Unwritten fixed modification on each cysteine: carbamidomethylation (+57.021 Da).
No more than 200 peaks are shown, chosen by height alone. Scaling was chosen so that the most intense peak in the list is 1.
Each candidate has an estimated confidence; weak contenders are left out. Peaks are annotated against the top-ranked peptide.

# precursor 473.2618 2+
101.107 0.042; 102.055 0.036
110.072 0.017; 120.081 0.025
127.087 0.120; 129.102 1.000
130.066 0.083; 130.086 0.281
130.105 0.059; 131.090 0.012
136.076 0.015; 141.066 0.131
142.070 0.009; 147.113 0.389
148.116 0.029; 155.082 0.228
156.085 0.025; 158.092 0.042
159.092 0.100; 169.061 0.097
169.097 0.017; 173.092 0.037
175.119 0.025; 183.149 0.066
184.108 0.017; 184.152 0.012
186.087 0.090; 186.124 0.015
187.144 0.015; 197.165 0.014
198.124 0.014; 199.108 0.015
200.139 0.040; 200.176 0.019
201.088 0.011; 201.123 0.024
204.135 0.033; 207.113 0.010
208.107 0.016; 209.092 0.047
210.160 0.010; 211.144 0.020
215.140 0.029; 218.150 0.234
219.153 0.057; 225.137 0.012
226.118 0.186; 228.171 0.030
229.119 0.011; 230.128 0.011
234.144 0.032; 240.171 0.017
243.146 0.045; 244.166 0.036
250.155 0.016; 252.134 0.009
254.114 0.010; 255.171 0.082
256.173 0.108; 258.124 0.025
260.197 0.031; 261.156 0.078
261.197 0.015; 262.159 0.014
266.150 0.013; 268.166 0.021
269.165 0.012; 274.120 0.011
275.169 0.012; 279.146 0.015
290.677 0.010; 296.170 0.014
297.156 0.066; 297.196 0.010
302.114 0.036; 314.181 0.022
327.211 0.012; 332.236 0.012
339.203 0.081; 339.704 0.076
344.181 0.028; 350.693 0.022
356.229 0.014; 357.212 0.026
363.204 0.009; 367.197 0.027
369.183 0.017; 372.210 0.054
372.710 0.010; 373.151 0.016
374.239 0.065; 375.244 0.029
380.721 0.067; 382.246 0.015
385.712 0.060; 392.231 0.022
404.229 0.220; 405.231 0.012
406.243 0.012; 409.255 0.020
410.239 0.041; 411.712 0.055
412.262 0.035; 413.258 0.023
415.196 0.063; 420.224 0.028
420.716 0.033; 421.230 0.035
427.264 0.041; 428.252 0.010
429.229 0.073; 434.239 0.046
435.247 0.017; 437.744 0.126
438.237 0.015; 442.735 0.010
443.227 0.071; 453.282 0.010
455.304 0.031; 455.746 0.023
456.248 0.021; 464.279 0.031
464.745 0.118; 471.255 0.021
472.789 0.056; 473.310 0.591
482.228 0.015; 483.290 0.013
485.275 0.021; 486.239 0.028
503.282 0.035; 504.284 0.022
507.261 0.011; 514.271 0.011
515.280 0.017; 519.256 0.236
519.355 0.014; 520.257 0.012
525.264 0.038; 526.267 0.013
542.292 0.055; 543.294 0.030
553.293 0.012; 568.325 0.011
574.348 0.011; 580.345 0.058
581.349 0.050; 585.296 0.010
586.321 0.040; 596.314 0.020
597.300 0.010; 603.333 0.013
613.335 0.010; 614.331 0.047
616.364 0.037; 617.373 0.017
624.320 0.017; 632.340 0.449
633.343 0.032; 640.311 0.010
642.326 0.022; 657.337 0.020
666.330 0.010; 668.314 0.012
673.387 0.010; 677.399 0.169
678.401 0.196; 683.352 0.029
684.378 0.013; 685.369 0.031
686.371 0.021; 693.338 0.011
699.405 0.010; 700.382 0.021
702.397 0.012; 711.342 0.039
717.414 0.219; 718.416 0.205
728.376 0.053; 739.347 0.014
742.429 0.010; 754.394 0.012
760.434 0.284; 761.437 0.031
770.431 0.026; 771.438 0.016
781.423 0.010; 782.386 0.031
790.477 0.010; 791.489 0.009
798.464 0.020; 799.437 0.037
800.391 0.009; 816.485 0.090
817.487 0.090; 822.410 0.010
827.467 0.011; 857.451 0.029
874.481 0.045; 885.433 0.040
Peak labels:
y1 147.113
y2 218.150
y3 404.229
y4 519.256
y5 632.340
y6 760.434
y6++ 380.721
y7 874.481
y7++ 437.744
b2 186.087
b3 314.181
b4 427.264
b5 542.292
b6 728.376
y1-H2O 129.102
y1-NH3 130.086
y2-H2O 200.139
y2-NH3 201.123
y5-H2O 614.331
y6-H2O 742.429
y6-NH3++ 372.210
y7-NH3 857.451
y7-NH3++ 429.229
b2-NH3 169.061
b3-H2O 296.170
b3-NH3 297.156
b4-H2O 409.255
b4-NH3 410.239
b5-NH3 525.264
b6-NH3 711.342
b7-NH3 782.386
a2 158.092
a6 700.382
precursor-NH3++ 464.745
int(LD) 229.119
int(WA-CO) 230.128
int(NK) 243.146
int(WA) 258.124
int(DW-CO) 274.120
int(DW) 302.114
int(NKL) 356.229
int(KLD) 357.212
int(DWA) 373.151
int(LDW) 415.196
int(NKLD) 471.255
int(KLDW) 543.294
imm(K) 101.107
imm(W) 159.092
y1-H2O isotope 130.105
y1-NH3 isotope 131.090
y1 isotope 148.116
y2 isotope 219.153
y6-NH3++ isotope 372.710
y3 isotope 405.231
y4 isotope 520.257
b5-NH3 isotope 526.267
y5 isotope 633.343
y6 isotope 761.437
Peptide: ANKLDWAK (prob. 99%)
Mods: none
Elemental formula: C43H68N12O12
Explained intensity: 48%
Cleavages seen: 7 of 7
Measured neutral mass: 944.509 Da
Peptide ends: one end was not made by the enzyme
Order taken from the database: none

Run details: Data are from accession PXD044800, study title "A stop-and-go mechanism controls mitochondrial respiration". The sample derives from Saccharomyces cerevisiae. Experimental condition: material: mitochondria. Proteins were subjected to digestion with trypsin. What were the spectra measured on? Orbitrap Exploris 480.